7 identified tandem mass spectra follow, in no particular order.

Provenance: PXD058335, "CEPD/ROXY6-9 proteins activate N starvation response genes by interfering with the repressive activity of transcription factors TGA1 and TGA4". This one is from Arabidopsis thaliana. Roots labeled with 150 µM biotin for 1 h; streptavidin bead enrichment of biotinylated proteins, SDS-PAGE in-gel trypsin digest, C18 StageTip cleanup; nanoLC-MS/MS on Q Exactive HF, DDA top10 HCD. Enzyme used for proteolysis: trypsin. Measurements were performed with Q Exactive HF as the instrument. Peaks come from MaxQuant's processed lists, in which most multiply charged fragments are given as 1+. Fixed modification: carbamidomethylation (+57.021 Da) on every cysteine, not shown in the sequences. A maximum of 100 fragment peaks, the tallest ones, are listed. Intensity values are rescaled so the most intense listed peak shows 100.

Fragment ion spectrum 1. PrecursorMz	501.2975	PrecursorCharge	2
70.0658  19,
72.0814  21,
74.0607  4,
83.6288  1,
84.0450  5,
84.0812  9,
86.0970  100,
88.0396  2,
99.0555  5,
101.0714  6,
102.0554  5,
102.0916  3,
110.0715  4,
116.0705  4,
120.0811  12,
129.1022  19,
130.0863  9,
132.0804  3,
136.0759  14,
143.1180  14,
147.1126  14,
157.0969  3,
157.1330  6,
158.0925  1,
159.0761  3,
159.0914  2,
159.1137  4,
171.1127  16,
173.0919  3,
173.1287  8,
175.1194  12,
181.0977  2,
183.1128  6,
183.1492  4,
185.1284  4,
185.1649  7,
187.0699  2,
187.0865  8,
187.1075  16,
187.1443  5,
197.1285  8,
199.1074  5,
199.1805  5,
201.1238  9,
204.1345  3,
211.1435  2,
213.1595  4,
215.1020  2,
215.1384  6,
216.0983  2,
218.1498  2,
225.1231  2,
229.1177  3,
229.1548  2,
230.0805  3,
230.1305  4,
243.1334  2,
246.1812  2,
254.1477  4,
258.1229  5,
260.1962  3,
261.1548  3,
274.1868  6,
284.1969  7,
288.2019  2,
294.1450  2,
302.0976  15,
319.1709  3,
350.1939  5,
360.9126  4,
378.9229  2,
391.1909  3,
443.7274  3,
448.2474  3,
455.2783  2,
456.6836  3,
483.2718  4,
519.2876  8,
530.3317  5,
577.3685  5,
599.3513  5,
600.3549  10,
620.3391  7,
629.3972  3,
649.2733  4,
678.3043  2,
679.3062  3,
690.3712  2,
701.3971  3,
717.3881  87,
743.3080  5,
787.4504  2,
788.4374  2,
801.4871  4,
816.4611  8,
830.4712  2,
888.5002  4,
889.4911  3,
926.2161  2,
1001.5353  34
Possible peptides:
* LSATVGLVGGK - 0.90
Peak annotations:
147.1126	y1 +K
204.1345	y2 +G
261.1548	y3 +G
530.3317	y6 +GLV
629.3972	y7 +V
801.4871	y9 +AT
888.5002	y10 +S
201.1238	b2 +LS
129.1022	y1-H2O
130.0863	y1-NH3
187.1075	y2-NH3
183.1128	b2-H2O
254.1477	b3-H2O
173.1287	a2
72.0814	imm(V)
74.0607	imm(T)
84.0812	imm(K-NH3)
86.0970	imm(L/I)

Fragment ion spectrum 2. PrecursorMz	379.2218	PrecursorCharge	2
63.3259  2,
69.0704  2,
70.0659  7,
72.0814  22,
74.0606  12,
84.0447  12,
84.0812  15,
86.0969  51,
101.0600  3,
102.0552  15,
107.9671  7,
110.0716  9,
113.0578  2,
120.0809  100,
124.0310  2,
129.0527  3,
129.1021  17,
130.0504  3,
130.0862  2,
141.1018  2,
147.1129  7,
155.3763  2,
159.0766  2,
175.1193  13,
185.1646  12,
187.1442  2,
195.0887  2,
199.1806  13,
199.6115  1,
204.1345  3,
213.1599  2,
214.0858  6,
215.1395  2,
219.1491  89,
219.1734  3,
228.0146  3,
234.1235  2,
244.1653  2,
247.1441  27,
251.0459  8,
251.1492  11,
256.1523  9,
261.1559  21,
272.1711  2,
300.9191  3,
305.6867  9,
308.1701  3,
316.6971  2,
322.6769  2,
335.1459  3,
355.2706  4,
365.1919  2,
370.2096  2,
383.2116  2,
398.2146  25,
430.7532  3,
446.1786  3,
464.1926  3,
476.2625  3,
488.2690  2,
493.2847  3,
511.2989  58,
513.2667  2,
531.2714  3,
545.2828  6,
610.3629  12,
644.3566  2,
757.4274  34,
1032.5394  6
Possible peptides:
* FVLHGGK - 0.99
Peak annotations:
147.1129	y1 +K
204.1345	y2 +G
261.1559	y3 +G
398.2146	y4 +H
199.6115	y4++
511.2989	y5 +L
256.1523	y5++
610.3629	y6 +V
305.6867	y6++
247.1441	b2 +FV
129.1021	y1-H2O
130.0862	y1-NH3
219.1491	a2
185.1646	int. VL-CO
195.0887	int. HG
213.1599	int. VL
251.1492	int. LH
308.1701	int. LHG
365.1919	int. LHGG
72.0814	imm(V)
84.0812	imm(K-NH3)
86.0969	imm(L/I)
110.0716	imm(H)
120.0809	imm(F)

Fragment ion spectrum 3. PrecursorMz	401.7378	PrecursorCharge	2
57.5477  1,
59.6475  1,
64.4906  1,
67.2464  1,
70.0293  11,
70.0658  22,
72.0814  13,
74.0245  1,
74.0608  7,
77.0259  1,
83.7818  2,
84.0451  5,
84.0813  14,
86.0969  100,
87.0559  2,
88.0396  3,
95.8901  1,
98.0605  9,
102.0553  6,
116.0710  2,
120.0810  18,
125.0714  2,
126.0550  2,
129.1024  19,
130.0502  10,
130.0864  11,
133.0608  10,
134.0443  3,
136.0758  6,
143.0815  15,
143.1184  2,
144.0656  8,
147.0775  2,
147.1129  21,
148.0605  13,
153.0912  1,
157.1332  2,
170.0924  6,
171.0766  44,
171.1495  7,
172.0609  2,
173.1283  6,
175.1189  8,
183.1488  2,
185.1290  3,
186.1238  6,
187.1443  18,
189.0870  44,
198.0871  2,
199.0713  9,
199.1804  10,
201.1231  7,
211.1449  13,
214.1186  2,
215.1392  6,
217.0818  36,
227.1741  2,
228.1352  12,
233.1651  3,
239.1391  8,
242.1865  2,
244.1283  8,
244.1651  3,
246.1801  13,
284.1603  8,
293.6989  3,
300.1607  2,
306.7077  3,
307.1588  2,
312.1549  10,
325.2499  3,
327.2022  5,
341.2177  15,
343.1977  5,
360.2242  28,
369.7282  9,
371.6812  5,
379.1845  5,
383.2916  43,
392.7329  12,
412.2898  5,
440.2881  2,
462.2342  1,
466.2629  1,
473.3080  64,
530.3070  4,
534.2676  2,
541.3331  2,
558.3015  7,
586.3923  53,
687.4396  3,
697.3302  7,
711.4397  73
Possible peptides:
* DTLINVK - 0.99
Peak annotations:
147.1129	y1 +K
246.1801	y2 +V
360.2242	y3 +N
473.3080	y4 +I
586.3923	y5 +L
293.6989	y5++
687.4396	y6 +T
217.0818	b2 +DT
129.1024	y1-H2O
130.0864	y1-NH3
343.1977	y3-NH3
199.0713	b2-H2O
312.1549	b3-H2O
88.0396	a1
189.0870	a2
392.7329	p-H2O++
186.1238	int. NV-CO
187.1443	int. TL-CO
199.1804	int. LI-CO
214.1186	int. NV
215.1392	int. TL
227.1741	int. LI
228.1352	int. IN
327.2022	int. INV
341.2177	int. LIN
440.2881	int. LINV
72.0814	imm(V)
74.0608	imm(T)
84.0813	imm(K-NH3)
86.0969	imm(L/I)
87.0559	imm(N)

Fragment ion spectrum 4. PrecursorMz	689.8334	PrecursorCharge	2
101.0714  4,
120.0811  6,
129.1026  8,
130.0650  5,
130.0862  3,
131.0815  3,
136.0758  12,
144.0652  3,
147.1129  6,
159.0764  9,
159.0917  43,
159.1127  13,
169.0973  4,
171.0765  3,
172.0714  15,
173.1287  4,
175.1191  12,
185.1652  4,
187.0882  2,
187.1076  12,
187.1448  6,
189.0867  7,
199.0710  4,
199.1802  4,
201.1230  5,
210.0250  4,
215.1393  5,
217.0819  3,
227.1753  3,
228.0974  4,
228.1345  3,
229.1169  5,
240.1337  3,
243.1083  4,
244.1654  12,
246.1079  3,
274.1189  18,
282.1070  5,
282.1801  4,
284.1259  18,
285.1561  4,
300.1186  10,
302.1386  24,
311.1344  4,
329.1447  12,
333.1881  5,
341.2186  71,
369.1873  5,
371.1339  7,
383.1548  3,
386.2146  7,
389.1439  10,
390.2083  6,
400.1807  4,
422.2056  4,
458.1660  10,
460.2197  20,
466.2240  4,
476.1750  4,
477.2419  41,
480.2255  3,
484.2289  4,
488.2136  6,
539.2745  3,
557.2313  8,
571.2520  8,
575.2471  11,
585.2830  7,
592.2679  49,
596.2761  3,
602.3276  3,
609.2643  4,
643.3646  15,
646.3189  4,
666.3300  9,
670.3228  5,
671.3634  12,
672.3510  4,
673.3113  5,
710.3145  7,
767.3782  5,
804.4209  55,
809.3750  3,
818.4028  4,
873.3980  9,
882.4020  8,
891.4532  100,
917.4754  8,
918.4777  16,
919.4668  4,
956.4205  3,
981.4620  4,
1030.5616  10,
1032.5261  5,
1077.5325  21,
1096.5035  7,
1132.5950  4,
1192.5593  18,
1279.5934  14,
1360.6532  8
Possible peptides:
* VSDWSIVDSGSAR - 0.99
Peak annotations:
175.1191	y1 +R
333.1881	y3 +SA
390.2083	y4 +G
477.2419	y5 +S
592.2679	y6 +D
804.4209	y8 +IV
891.4532	y9 +S
1077.5325	y10 +W
539.2745	y10++
1192.5593	y11 +D
1279.5934	y12 +S
187.1076	b2 +VS
302.1386	b3 +D
488.2136	b4 +W
575.2471	b5 +S
460.2197	y5-NH3
169.0973	b2-H2O
284.1259	b3-H2O
557.2313	b5-H2O
670.3228	b6-H2O
159.1127	a2
131.0815	int. SA-CO
159.0764	int. SA
173.1287	int. SI-CO
201.1230	int. SI
274.1189	int. WS
371.1339	int. SDW-H2O
389.1439	int. SDW
476.1750	int. SDWS
159.0917	imm(W)

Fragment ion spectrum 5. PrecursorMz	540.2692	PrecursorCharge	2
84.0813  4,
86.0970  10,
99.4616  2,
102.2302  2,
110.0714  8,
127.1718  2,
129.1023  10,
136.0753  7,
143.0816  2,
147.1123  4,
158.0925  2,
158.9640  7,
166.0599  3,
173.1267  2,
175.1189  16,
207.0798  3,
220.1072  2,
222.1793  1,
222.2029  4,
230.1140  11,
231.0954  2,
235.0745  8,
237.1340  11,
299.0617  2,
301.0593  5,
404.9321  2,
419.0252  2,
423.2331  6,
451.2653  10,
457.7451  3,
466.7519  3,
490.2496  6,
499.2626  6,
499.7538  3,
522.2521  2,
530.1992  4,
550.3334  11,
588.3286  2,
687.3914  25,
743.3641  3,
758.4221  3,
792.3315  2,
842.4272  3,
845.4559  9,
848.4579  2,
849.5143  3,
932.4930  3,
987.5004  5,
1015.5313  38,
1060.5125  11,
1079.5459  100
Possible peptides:
* M[Oxidation]SSAHVYLR - 0.99
Peak annotations:
175.1189	y1 +R
451.2653	y3 +YL
550.3334	y4 +V
687.3914	y5 +H
758.4221	y6 +A
845.4559	y7 +S
423.2331	y7++
932.4930	y8 +S
466.7519	y8++
235.0745	b2 +M[Oxidation]S
530.1992	b5 +SAH
792.3315	b7 +VY
158.0925	y1-NH3
457.7451	y8-H2O++
207.0798	a2
86.0970	imm(L/I)
110.0714	imm(H)
136.0753	imm(Y)

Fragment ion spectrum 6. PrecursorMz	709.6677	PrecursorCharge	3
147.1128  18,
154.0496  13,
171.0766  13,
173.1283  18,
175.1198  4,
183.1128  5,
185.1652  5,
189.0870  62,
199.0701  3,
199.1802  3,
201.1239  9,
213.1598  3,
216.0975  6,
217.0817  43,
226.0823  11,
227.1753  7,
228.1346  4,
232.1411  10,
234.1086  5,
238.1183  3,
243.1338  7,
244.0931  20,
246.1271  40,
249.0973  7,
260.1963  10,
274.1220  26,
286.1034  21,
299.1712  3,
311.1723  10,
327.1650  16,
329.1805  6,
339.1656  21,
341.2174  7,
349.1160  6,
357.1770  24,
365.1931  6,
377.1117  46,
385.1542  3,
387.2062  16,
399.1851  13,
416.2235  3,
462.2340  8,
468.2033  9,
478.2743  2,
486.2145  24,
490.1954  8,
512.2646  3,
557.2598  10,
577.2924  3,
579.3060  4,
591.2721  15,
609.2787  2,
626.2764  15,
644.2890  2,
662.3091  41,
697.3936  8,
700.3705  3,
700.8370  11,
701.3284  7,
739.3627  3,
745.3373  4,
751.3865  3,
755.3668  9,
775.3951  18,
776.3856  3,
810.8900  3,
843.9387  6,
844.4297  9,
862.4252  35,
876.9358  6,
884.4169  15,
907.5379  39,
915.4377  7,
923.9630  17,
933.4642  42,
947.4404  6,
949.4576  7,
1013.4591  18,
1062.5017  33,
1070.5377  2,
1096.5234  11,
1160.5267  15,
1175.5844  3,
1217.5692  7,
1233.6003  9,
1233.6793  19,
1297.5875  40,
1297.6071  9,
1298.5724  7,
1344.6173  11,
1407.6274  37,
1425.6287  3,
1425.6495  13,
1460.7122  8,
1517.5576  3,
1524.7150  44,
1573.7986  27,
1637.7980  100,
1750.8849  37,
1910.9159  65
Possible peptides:
* SECILVQHFEESM[Oxidation]NFIK - 0.99
Peak annotations:
147.1128	y1 +K
260.1963	y2 +I
884.4169	y7
1013.4591	y8 +E
1160.5267	y9 +F
1297.5875	y10 +H
1425.6495	y11 +Q
1524.7150	y12 +V
1637.7980	y13 +L
1750.8849	y14 +I
1910.9159	y15 +C
217.0817	b2 +SE
377.1117	b3 +C
490.1954	b4 +I
1407.6274	y11-H2O
1460.7122	y12-CH4SO
1573.7986	y13-CH4SO
810.8900	y13-NH3++
947.4404	y15-NH3++
199.0701	b2-H2O
949.4576	b8-H2O
1096.5234	b9-H2O
189.0870	a2
349.1160	a3
185.1652	int. LV-CO
199.1802	int. IL-CO
213.1598	int. LV
227.1753	int. IL
228.1346	int. VQ
246.1271	int. CI-CO
274.1220	int. CI
341.2174	int. LVQ
365.1931	int. VQH
387.2062	int. CIL
478.2743	int. LVQH
512.2646	int. VQHF

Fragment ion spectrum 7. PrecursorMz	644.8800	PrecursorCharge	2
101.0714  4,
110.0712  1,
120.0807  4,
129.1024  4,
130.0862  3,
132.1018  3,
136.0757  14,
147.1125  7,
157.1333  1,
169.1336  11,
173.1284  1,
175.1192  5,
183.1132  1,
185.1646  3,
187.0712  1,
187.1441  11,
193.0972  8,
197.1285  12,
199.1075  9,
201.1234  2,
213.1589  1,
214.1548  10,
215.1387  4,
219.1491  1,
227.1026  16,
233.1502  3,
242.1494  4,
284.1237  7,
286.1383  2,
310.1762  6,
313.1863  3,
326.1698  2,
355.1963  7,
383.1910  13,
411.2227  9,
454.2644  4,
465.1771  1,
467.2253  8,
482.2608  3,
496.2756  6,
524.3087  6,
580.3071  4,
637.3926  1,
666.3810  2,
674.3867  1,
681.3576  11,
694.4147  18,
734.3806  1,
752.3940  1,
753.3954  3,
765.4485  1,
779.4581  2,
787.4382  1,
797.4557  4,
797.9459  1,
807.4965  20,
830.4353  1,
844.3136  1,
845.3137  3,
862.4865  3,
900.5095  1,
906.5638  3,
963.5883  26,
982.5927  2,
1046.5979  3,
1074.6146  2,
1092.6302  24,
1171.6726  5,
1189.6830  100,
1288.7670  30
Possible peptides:
* VPEGVLGIITYK - 0.99
Peak annotations:
147.1125	y1 +K
310.1762	y2 +Y
411.2227	y3 +T
524.3087	y4 +I
637.3926	y5 +I
694.4147	y6 +G
807.4965	y7 +L
906.5638	y8 +V
963.5883	y9 +G
1092.6302	y10 +E
1189.6830	y11 +P
197.1285	b2 +VP
326.1698	b3 +E
383.1910	b4 +G
482.2608	b5 +V
765.4485	b8 +LGI
129.1024	y1-H2O
130.0862	y1-NH3
1074.6146	y10-H2O
1171.6726	y11-H2O
169.1336	a2
355.1963	a4
454.2644	a5
185.1646	int. VL-CO
187.0712	int. EG
187.1441	int. IT-CO
199.1075	int. PE-CO
213.1589	int. VL
215.1387	int. IT
227.1026	int. PE
284.1237	int. PEG
286.1383	int. EGV
496.2756	int. PEGVL
136.0757	imm(Y)